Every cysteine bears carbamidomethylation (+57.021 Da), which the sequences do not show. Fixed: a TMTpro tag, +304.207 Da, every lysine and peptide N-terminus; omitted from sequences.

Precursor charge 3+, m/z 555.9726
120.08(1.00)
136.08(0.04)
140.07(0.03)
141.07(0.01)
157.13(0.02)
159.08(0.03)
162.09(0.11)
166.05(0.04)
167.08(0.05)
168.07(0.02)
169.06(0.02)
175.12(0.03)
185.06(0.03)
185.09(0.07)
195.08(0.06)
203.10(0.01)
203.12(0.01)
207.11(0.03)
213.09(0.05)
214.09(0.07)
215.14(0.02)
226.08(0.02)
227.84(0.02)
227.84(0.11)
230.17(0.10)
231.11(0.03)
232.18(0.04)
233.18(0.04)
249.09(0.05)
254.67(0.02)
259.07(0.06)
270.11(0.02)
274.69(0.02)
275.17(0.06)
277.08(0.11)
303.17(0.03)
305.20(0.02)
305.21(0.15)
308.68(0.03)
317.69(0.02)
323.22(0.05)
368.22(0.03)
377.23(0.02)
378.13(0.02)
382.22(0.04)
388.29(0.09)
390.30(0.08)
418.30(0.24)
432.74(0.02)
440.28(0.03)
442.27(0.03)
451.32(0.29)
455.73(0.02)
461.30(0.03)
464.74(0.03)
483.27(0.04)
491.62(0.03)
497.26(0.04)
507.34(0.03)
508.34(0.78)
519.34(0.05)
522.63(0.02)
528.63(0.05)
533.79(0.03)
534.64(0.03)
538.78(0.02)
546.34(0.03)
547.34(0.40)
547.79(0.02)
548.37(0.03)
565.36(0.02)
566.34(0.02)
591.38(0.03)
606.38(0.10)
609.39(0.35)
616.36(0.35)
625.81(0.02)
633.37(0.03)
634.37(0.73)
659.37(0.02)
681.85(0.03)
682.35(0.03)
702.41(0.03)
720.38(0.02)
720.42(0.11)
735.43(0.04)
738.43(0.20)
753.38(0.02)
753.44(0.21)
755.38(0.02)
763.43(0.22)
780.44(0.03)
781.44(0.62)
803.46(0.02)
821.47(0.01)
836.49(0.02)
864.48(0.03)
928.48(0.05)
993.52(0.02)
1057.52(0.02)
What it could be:
1. LESFM[Oxidation]ETGK, 0.99
Mods: oxidation on M5
Chemical formula: C61[13C]14H122N12[15N]4O23S
Mass error: +1.1 ppm
Matched intensity: 74%
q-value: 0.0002
Protein match: Interferon-inducible double-stranded RNA-dependent protein kinase activator A (PRKRA, O75569)
Protein positions: 165-173
Protein's organism: Homo sapiens
Peak labels: 120.08 = imm F, 141.07 = int TG-H2O, 159.08 = int TG, 249.09 = int M[Oxidation]E-CO, 254.67 = y2++, 259.07 = int M[Oxidation]E-H2O, 277.08 = int M[Oxidation]E, 305.20 = y3++, 305.21 = cleaved tag, 378.13 = int M[Oxidation]ET, 390.30 = a1+, 418.30 = b1+, 451.32 = y1+, 508.34 = y2+, 519.34 = a2+, 534.64 = prec-CH4SO+++, 547.34 = b2+, 591.38 = y3-H2O+, 606.38 = a3+, 609.39 = y3+, 616.36 = b3-H2O+, 634.37 = b3+, 720.42 = y4-H2O+, 738.43 = y4+, 753.44 = a4+, 763.43 = b4-H2O+, 781.44 = b4+, 821.47 = y5-CH4SO+, 864.48 = b5-CH4SO+, 928.48 = b5+, 993.52 = b6-CH4SO+, 1057.52 = b6+

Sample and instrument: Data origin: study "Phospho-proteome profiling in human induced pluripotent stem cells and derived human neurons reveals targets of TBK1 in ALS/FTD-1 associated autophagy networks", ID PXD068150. Material from Homo sapiens was analysed. Experimental condition: method: TMTpro 18-plex, Orbitrap HCD MS2. Proteins were subjected to digestion with trypsin. Ions fragmented via HCD.